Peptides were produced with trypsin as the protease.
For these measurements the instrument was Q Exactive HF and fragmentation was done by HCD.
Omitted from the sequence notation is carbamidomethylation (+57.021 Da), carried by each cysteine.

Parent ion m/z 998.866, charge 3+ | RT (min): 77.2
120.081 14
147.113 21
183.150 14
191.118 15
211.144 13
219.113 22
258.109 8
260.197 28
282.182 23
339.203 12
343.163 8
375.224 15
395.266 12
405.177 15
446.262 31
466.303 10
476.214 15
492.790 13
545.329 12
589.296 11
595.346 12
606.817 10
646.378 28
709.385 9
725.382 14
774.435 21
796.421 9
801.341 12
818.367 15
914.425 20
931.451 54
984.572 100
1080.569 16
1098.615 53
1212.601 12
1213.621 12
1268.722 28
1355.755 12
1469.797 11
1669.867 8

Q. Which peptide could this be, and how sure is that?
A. AFADALDNIPLALAENSGLNPIQTVADIK, 99%

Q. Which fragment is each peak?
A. {"y1": 147.113, "y2": 260.197, "y3": 375.224, "y4": 446.262, "y5": 545.329, "y6": 646.378, "y7": 774.435, "y9": 984.572, "y9^2": 492.790, "y10": 1098.615, "y12": 1268.722, "y13": 1355.755, "y14": 1469.797, "y16": 1669.867, "b2": 219.113, "b4": 405.177, "b5": 476.214, "b6": 589.296, "b8": 818.367, "b9": 931.451, "b8-NH3": 801.341, "b9-NH3": 914.425, "a2": 191.118, "internal IP-CO": 183.150, "internal IP": 211.144, "internal ADA": 258.109, "internal PLA": 282.182, "internal PIQ": 339.203, "internal LDN": 343.163, "internal IPLA": 395.266, "internal PLALA": 466.303, "internal PLALAE": 595.346, "immonium F": 120.081}

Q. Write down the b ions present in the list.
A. b2, b4, b5, b6, b8 and b9.

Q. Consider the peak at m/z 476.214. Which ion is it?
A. For m/z 476.214, the assignment is b5: the first 5 residues (AFADA), charge 1+.

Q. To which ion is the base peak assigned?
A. What appears at m/z 984.572 is y9, namely the last 9 residues (PIQTVADIK), charge 1+.